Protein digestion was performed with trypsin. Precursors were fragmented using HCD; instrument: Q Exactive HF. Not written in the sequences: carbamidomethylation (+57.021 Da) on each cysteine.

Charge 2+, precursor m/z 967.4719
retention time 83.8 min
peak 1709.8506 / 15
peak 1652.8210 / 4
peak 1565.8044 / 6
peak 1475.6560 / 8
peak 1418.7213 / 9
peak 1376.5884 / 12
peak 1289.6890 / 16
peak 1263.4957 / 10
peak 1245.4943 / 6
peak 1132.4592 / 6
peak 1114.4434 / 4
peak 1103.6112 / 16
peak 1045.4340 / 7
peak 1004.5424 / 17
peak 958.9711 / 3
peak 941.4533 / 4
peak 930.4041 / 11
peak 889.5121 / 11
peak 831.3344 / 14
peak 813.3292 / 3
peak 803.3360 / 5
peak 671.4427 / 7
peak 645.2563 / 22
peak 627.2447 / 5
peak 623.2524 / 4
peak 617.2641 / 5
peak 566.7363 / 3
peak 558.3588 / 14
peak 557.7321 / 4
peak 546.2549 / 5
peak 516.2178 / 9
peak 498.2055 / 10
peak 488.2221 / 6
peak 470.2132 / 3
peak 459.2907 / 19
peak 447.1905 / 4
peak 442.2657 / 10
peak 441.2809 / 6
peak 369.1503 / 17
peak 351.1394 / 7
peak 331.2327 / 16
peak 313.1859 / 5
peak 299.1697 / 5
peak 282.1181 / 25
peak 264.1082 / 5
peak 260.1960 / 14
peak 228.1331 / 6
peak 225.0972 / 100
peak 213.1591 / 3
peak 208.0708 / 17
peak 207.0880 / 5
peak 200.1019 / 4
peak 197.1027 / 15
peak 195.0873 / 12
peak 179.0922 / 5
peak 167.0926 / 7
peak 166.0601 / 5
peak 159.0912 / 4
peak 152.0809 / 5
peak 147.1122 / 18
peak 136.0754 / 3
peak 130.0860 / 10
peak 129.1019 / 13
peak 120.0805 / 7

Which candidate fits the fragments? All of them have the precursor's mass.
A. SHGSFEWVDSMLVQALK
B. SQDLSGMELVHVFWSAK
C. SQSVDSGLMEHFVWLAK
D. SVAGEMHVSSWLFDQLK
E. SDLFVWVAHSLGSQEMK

Option A: SHGSFEWVDSMLVQALK. b and y ion matches: 27 for A, 1 for B, 2 for C, 2 for D and 1 for E.

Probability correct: 99%
Labelled peaks: 120.0805 (imm F); 129.1019 (y1-18); 130.0860 (y1-17); 147.1122 (y1); 159.0912 (imm W); 167.0926 (internal HG-28); 195.0873 (internal HG); 197.1027 (a2); 200.1019 (internal QA); 207.0880 (b2-18); 213.1591 (internal LV); 225.0972 (b2); 228.1331 (internal VQ); 260.1960 (y2); 264.1082 (b3-18); 282.1181 (b3); 299.1697 (internal VQA); 313.1859 (internal QAL); 331.2327 (y3); 351.1394 (b4-18); 369.1503 (b4); 441.2809 (y4-18); 442.2657 (y4-17); 447.1905 (internal DSML); 459.2907 (y4); 488.2221 (a5); 498.2055 (b5-18); 516.2178 (b5); 557.7321 (b10-18^2); 558.3588 (y5); 566.7363 (b10^2); 617.2641 (a6); 623.2524 (b11-18^2); 627.2447 (b6-18); 645.2563 (b6); 671.4427 (y6); 813.3292 (b7-18); 831.3344 (b7); 889.5121 (y8); 930.4041 (b8); 1004.5424 (y9); 1045.4340 (b9); 1103.6112 (y10); 1132.4592 (b10); 1245.4943 (b11-18); 1263.4957 (b11); 1289.6890 (y11); 1376.5884 (b12); 1418.7213 (y12); 1475.6560 (b13); 1565.8044 (y13); 1652.8210 (y14); 1709.8506 (y15)